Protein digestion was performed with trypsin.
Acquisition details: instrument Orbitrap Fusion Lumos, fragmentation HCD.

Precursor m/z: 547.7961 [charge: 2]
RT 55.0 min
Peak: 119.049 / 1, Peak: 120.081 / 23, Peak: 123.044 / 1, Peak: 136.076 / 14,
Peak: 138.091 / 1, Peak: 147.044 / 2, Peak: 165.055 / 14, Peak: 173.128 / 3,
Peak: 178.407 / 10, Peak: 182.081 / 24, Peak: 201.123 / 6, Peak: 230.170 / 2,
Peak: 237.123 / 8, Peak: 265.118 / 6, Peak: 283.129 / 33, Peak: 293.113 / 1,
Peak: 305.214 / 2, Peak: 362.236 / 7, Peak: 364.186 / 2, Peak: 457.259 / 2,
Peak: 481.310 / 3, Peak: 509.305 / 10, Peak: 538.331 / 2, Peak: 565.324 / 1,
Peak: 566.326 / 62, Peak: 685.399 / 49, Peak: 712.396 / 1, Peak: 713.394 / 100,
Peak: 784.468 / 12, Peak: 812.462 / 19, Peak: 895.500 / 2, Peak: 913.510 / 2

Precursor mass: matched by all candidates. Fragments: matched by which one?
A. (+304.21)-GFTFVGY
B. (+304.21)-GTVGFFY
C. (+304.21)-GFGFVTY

C fits best. How many b and y ions match? 4 for A, 3 for B and 8 for C.

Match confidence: very high
Peaks accounted for: [(182.081, "y1"), (283.129, "y2"), (362.236, "b1"), (509.305, "b2"), (566.326, "b3"), (713.394, "b4"), (812.462, "b5"), (913.510, "b6"), (265.118, "y2-H2O"), (364.186, "y3-H2O"), (895.500, "b6-H2O"), (481.310, "a2"), (538.331, "a3"), (685.399, "a4"), (784.468, "a5"), (173.128, "int(VT-CO)"), (201.123, "int(VT)"), (120.081, "F immonium"), (136.076, "Y immonium"), (305.214, "tag ion")]